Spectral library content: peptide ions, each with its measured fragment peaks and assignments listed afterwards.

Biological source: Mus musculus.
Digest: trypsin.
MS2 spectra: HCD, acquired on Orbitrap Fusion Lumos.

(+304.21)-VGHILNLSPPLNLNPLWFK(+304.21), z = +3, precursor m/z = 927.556
{110.071, 22} [immonium H]
{120.081, 16} [immonium F]
{159.092, 17} [immonium W]
{167.081, 9}
{178.255, 22}
{178.265, 38}
{183.149, 34} [int PL-CO]
{211.144, 22} [int PL]
{228.134, 17} [int LN]
{230.171, 23}
{280.202, 9}
{285.688, 20}
{299.685, 66} [b3++]
{305.214, 29} [tag ion]
{308.197, 22} [int PPL]
{323.225, 14}
{325.187, 21} [int PLN]
{342.229, 9}
{348.257, 22}
{356.227, 38} [b4++]
{376.288, 11} [a1]
{388.287, 16}
{394.245, 12}
{397.223, 12} [int PLW]
{404.283, 32} [b1]
{405.213, 9}
{412.769, 21} [b5++]
{422.239, 51} [int PPLN]
{438.270, 9} [int PLNL]
{451.320, 100} [y1]
{461.305, 30} [b2]
{469.791, 39} [b6++]
{507.328, 25}
{526.332, 11} [b7++]
{535.328, 30} [int PPLNL]
{552.320, 9}
{552.832, 8}
{560.844, 34} [b8-H2O++]
{570.370, 24} [a3]
{598.387, 84} [y2]
{604.342, 13}
{609.870, 13}
{618.374, 9} [b9++]
{621.372, 10}
{632.343, 17}
{649.367, 38} [int PPLNLN]
{683.452, 16} [a4]
{711.448, 61} [b4]
{784.467, 73} [y3]
{821.989, 9} [y11++]
{822.489, 26}
{824.533, 32} [b5]
{837.513, 8}
{894.526, 8}
{897.551, 11} [y4]
{938.573, 51} [b6]
{994.606, 69} [y5]
{1023.661, 10} [a7]
{1051.659, 34} [b7]
{1108.660, 16}
{1110.687, 14}
{1120.683, 45} [b8-H2O]
{1121.683, 53} [b8-H2O isotope]
{1138.693, 40} [b8]
Assignment confidence: confident